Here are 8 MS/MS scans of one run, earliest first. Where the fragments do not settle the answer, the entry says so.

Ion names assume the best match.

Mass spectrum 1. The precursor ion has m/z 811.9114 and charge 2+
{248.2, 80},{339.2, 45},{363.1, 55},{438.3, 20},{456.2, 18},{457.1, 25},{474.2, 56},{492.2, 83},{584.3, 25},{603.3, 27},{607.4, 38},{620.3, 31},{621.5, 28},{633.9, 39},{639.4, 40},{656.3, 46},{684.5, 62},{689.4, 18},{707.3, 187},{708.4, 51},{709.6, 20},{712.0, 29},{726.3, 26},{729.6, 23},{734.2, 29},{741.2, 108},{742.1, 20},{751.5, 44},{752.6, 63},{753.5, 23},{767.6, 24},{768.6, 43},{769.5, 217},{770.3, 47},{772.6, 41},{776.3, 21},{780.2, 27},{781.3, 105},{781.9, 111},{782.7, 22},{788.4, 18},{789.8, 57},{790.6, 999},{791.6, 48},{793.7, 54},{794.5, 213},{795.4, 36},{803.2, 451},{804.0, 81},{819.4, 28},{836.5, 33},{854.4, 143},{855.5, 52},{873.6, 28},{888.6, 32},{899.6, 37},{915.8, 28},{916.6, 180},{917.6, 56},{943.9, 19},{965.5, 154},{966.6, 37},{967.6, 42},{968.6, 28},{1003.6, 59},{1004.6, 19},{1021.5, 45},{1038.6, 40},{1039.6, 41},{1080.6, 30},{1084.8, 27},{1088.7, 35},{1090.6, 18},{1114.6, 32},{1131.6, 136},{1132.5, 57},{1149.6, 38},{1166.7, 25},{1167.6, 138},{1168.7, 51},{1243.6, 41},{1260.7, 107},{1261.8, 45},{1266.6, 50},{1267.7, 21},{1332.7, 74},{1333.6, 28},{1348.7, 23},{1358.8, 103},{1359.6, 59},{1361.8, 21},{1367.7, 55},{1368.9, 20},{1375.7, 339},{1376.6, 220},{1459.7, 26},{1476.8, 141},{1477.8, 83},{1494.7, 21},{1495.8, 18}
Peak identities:
248.2: y2
363.1: y3
492.2: y4
620.3: y5
707.3: y6
854.4: y7
967.6: y8
1038.6: y9
1166.7: y10
656.3: b6
769.5: b7
916.6: b8
1003.6: b9
1131.6: b10
1260.7: b11
1375.7: b12
1476.8: b13
474.2: y4-H2O
603.3: y5-NH3
1021.5: y9-NH3
1149.6: y10-NH3
639.4: b6-NH3
751.5: b7-H2O
1114.6: b10-NH3
1243.6: b11-NH3
1459.7: b13-NH3
803.2: prec-H2O^2
708.4: y6+i
770.3: b7+i
855.5: y7+i
917.6: b8+i
968.6: y8+i
1004.6: b9+i
1132.5: b10+i
1261.8: b11+i
1376.6: b12+i
1477.8: b13+i
Peptide matches: {"[Carbamyl]-GTVRQAIFSQEDTK": "85%"}
Modifications: carbamylation on the N-terminus
Molecular formula: C68H111N21O25
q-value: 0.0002
Species: Bacillus subtilis
Stretches of unproven order: G1-R4

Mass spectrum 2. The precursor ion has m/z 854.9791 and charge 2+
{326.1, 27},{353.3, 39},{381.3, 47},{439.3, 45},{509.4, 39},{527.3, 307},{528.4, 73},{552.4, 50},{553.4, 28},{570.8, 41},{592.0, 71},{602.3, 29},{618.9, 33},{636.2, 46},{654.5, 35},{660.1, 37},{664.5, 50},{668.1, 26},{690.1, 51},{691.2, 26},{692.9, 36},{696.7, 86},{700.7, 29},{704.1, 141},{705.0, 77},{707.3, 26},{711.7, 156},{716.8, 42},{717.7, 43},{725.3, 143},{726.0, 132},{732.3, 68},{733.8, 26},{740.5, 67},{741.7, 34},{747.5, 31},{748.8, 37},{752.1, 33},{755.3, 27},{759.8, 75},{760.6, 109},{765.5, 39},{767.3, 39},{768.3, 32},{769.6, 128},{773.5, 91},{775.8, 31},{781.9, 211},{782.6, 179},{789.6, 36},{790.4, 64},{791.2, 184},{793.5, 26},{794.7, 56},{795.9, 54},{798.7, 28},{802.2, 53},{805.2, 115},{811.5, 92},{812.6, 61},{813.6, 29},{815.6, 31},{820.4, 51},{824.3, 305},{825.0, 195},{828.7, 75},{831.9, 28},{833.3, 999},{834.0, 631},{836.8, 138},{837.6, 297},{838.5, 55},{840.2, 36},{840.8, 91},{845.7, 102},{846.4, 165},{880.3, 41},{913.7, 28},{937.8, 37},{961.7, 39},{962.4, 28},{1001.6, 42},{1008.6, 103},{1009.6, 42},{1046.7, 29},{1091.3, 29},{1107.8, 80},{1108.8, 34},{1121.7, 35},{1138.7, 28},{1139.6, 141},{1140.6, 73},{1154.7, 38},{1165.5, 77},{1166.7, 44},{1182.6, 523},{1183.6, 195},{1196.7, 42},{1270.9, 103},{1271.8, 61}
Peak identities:
527.3: y5
664.5: y6
765.5: y7
1008.6: y9
1107.8: y10
1270.9: y11
805.2: y14^2
326.1: b3
439.3: b4
602.3: b5
1182.6: b10
509.4: y5-H2O
528.4: y5+i
1009.6: y9+i
1108.8: y10+i
1183.6: b10+i
1271.8: y11+i
Peptide matches: {"[Carbamyl]-GPQIYVSRTHPGLLK": "85%"}
Modifications: carbamylation on the N-terminus
Molecular formula: C77H125N23O21
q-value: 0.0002
Species: Bacillus subtilis
Stretches of unproven order: P2-Q3, S7-R8, P11-K15

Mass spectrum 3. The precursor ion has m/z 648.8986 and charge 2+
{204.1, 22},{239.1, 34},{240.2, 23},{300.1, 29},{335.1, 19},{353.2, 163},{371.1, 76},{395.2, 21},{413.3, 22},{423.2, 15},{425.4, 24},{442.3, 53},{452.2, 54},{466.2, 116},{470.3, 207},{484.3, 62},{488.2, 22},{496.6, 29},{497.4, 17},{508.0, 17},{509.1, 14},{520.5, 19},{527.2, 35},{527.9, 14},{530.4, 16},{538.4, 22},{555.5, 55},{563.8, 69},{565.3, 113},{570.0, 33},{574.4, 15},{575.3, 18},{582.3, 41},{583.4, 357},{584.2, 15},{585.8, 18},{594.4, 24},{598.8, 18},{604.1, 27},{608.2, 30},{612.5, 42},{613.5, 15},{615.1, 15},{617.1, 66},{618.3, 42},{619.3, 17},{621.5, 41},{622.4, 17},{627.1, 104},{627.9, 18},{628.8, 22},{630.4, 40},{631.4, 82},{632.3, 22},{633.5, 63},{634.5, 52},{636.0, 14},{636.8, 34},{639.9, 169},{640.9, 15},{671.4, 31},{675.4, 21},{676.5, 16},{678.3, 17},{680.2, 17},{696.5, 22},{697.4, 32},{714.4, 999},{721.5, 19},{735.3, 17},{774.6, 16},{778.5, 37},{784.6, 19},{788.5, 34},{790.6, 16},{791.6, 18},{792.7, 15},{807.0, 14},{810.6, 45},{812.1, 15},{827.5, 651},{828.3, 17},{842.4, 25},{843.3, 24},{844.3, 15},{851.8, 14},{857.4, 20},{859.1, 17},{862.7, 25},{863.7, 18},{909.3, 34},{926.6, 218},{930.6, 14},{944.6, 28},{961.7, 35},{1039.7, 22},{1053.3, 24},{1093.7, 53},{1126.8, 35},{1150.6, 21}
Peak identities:
204.1: y2
488.2: y4
714.4: y6
827.5: y7
926.6: y8
1039.7: y9
1126.8: y10
563.8: y10^2
371.1: b4
470.3: b5
583.4: b6
1093.7: b10
1150.6: b11
697.4: y6-NH3
353.2: b4-H2O
452.2: b5-H2O
565.3: b6-H2O
442.3: a5
639.9: prec-H2O^2
584.2: b6+i
828.3: y7+i
Peptide matches: {"AVSLVLPELK[Carbamyl]GK": "90%"}
Modifications: carbamylation on K10
Molecular formula: C59H105N15O17
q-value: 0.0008
Species: Bacillus subtilis
Stretches of unproven order: A1-V2, P7-E8, L9-K10

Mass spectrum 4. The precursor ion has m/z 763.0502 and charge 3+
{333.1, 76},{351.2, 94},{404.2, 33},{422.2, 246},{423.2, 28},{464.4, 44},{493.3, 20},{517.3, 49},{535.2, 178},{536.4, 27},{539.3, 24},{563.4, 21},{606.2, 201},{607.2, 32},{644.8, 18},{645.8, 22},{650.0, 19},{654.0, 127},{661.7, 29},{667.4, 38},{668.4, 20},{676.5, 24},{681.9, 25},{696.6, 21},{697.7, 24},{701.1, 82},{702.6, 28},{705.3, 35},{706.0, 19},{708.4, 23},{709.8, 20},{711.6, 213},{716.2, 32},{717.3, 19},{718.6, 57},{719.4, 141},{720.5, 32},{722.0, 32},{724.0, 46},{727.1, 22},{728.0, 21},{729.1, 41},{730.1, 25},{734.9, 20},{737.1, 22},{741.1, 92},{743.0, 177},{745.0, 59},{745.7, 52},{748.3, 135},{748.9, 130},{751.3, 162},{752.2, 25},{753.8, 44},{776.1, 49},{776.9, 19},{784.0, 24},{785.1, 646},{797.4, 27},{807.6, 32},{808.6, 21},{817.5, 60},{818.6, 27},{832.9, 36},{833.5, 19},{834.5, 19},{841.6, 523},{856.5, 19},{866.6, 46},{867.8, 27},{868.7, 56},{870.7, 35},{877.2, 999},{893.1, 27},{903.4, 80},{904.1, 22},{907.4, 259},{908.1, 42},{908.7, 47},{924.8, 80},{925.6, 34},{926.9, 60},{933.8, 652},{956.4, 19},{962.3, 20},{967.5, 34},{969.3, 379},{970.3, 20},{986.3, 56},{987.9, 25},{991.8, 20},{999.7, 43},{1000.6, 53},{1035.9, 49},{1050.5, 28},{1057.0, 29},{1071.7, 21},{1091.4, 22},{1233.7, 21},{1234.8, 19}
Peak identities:
464.4: y4
711.6: y12^2
785.1: y13^2
841.6: y14^2
877.2: y15^2
933.8: y16^2
969.3: y17^2
701.1: y18^3
351.2: b3
422.2: b4
535.2: b5
606.2: b6
719.4: b7
866.6: b8
741.1: b13^2
333.1: b3-H2O
903.4: b16-H2O^2
654.0: y11^2 or b12-H2O^2
423.2: b4+i
536.4: b5+i
607.2: b6+i
720.5: b7+i
Peptide matches: {"[Carbamyl]-GSYAIALFDNDNRETIFVAK": "85%"}
Modifications: carbamylation on the N-terminus
Molecular formula: C102H155N27O33
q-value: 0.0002
Species: Bacillus subtilis
Stretches of unproven order: G1-S2, D9-R13, E14-I16, F17-K20

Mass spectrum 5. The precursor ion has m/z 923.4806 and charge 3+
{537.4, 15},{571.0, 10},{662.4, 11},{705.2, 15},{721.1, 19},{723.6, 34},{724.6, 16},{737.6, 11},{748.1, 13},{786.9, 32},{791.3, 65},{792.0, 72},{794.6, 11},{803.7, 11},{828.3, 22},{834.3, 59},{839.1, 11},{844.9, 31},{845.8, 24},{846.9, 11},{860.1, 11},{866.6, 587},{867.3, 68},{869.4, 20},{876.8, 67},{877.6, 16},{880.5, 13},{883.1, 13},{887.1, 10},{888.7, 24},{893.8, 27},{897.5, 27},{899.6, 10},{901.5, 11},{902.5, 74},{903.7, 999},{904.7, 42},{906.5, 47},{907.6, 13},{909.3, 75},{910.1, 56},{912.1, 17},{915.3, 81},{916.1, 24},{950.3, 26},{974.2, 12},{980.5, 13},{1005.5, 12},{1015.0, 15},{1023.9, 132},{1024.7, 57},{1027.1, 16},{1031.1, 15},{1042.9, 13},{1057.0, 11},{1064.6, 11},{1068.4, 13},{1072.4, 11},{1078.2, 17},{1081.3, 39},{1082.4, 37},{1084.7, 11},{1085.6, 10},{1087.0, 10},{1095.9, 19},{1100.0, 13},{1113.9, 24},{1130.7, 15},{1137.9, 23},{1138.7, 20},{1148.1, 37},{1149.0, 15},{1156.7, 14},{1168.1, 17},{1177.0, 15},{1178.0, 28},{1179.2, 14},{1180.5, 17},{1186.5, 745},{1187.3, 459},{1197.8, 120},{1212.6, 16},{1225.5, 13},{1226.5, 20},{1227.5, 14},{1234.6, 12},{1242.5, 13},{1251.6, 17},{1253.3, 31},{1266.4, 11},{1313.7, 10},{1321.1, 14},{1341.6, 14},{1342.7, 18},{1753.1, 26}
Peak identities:
950.3: y16^2
1023.9: y17^2
1081.3: y18^2
1137.9: y19^2
1186.5: y20^2
791.3: y20^3
866.6: y22^3
1197.8: b19^2
Peptide matches: {"[Carbamyl]-EPKPLDFFPLTVNYEERLYAVGK": "65%", "EPK[Carbamyl]PLDFFPLTVNYEERLYAVGK": "15%"}

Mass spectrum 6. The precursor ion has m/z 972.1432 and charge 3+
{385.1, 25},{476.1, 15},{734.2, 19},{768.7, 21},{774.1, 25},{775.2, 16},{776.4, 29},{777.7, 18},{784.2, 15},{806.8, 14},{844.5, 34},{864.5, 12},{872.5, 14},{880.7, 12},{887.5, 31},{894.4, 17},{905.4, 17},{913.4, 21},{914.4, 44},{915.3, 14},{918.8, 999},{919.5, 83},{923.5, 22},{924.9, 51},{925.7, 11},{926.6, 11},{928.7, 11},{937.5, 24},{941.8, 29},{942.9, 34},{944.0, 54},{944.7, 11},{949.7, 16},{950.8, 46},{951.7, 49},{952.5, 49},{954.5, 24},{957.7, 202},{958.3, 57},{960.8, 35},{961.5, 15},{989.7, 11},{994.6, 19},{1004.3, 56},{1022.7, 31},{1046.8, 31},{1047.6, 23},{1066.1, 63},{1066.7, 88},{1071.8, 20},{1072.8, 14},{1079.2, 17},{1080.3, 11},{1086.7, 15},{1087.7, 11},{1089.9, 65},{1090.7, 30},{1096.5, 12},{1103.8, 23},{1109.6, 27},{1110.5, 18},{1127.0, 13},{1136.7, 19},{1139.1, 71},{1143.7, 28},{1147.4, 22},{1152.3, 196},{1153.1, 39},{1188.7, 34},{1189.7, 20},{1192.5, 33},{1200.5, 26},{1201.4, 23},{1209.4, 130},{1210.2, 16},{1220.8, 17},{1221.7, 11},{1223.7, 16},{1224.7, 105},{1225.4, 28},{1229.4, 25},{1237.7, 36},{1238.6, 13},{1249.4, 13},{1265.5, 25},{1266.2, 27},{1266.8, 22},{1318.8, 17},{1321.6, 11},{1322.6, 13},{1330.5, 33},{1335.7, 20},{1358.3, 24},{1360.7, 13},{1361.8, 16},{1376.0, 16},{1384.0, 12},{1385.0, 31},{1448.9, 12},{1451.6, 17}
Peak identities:
1109.6: y9
1237.7: y10
1046.8: y17^2
1103.8: y18^2
1152.3: y19^2
1209.4: y20^2
1330.5: y22^2
960.8: b8
1188.7: b10
1385.0: b23^2
1071.8: b9-H2O
1072.8: b9-H2O+i
1110.5: y9+i
1189.7: b10+i
1238.6: y10+i
Peptide matches: {"[Carbamyl]-VLEINPNHEVFQTLQDAFEQDKEK": "85%"}
Modifications: carbamylation on the N-terminus
Molecular formula: C128H196N34O44
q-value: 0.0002
Species: Bacillus subtilis
Stretches of unproven order: V1-L2, E3-I4, E9-V10, F11-L14, D16-E23

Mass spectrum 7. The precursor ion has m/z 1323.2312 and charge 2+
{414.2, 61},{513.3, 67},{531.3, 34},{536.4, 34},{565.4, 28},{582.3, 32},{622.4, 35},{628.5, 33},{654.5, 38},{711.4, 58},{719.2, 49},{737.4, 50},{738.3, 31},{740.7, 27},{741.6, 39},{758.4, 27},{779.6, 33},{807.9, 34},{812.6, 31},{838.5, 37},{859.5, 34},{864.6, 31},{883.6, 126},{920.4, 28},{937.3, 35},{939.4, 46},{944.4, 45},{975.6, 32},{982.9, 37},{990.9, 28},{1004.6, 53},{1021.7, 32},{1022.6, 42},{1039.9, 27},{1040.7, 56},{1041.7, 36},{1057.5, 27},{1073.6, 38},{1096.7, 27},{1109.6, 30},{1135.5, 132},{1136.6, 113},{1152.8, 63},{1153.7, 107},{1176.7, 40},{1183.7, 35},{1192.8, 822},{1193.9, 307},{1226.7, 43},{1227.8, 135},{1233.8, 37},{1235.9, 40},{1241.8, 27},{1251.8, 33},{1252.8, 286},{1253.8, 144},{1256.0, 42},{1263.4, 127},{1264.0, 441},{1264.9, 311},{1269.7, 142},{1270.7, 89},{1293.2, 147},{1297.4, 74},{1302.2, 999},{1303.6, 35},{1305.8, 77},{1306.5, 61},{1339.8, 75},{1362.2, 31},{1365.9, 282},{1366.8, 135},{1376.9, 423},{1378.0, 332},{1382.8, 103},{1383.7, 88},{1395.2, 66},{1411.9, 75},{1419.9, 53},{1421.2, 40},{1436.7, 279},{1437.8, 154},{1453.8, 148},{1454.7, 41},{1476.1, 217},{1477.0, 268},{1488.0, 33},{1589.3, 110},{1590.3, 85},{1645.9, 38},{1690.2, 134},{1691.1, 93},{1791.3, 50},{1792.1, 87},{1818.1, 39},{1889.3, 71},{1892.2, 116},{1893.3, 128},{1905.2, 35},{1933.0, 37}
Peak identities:
414.2: y4
628.5: y6
741.6: y7
812.6: y8
883.6: y9
1192.8: y12
1264.0: y13
1376.9: y14
1476.1: y15
1589.3: y16
1690.2: y17
1791.3: y18
1892.2: y19
582.3: b6
1057.5: b11
1269.7: b13
1382.8: b14
1453.8: b15
1905.2: b20
1152.8: b12-H2O
1251.8: b13-H2O
1645.9: b17-H2O
1193.9: y12+i
1264.9: y13+i
1270.7: b13+i
1378.0: y14+i
1383.7: b14+i
1454.7: b15+i
1590.3: y16+i
1691.1: y17+i
1893.3: y19+i
Peptide matches: {"[Carbamyl]-HSTGGVGDTTTLVLAPLVAALDVPVAK": "85%"}
Modifications: carbamylation on the N-terminus
Molecular formula: C117H197N31O38
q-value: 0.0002
Species: Bacillus subtilis
Stretches of unproven order: H1-V6, G7-D8, P16-V18, D22-V23, P24-K27

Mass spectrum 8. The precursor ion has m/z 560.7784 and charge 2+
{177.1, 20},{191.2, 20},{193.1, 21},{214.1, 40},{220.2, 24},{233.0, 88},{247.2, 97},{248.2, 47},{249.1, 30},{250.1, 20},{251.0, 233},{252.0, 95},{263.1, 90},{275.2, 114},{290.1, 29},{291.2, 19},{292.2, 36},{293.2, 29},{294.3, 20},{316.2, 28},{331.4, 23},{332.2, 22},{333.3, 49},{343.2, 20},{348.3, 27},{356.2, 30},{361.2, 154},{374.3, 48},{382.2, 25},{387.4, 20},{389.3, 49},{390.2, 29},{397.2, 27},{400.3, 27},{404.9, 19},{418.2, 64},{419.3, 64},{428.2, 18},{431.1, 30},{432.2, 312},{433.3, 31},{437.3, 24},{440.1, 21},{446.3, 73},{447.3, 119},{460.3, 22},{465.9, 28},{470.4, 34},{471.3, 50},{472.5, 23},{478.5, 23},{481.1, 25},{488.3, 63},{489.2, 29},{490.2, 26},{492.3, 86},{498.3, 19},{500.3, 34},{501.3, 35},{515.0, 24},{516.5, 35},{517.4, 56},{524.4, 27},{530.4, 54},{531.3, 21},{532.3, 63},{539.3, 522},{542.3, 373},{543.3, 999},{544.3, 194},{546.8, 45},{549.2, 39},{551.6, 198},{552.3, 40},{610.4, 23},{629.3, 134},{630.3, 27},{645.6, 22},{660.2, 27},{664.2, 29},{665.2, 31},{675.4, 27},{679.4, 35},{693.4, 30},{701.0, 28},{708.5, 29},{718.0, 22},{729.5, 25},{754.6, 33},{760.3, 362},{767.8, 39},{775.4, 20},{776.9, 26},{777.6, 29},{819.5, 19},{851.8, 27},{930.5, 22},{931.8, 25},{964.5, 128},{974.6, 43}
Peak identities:
248.2: y2
542.3: y4
629.3: y5
760.3: y6
964.5: y8
214.1: b2
361.2: b3
492.3: b4
343.2: b3-H2O
551.6: prec-H2O^2
630.3: y5+i
Peptide matches: {"[Carbamyl]-LGFMSFFTK": "85%"}
Modifications: carbamylation on the N-terminus
Molecular formula: C54H77N11O13S
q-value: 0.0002
Species: Bacillus subtilis
Stretches of unproven order: T8-K9

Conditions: The sample originates from Bacillus subtilis subsp. subtilis str. 168. Recorded for this sample: strain: 168 trp+; material: cells; extract: Lys-C digest; method: LTQ Orbitrap Elite, CID. How were the ions fragmented? By CID. MS2 resolution: low (0.5 m/z tolerance).